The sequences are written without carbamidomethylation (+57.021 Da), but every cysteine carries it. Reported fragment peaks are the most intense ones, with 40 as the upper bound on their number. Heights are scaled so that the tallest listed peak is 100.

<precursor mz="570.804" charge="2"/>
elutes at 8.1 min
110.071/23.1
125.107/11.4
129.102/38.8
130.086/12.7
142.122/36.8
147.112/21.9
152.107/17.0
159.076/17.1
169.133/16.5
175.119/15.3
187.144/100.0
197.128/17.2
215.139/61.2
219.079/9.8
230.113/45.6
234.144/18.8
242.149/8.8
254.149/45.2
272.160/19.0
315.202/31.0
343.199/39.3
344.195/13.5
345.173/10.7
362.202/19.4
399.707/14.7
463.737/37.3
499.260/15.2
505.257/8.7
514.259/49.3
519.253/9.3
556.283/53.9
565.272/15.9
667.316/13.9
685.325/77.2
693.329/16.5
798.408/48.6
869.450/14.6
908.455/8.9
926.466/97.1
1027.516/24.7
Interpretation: LTGAIEGHQSK
Confidence in the match: 99%
Could also be: none close
Modifications: none
Formula: C48H81N15O17
Monoisotopic mass: 1139.5935 Da
Explained intensity: 87%
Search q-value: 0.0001
Precursor neutral mass: 1139.593 Da
Order not shown by the fragments: none
Matched peaks:
a2: 187.144
y9: 926.466
y6: 685.325
b2: 215.139
y5: 556.283
y10^2: 514.259
y7: 798.408
int. TGA: 230.113
b3-H2O: 254.149
b4: 343.199
y1-H2O: 129.102
y9^2: 463.737
a4: 315.202
y10: 1027.516
immonium H: 110.071
y1: 147.112
y3: 362.202
b3: 272.160
y2: 234.144
b2-H2O: 197.128
int. TG: 159.076
y4: 499.260
y7^2: 399.707
y8: 869.450
y6-H2O: 667.316
y3-H2O: 344.195
y1-NH3: 130.086
y3-NH3: 345.173
y9-H2O: 908.455
int. GAI: 242.149
y10-H2O^2: 505.257

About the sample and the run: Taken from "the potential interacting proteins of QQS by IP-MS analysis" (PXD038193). Sample species: Arabidopsis thaliana. Sample conditions: material: anthers; time: flower stage 12-15; genotype: QQS overexpression (35S:QQS-GFP); extract: anti-GFP immunoprecipitation. Enzymatic digestion was performed using trypsin. The mass spectrometer used was LTQ, with HCD as the fragmentation method.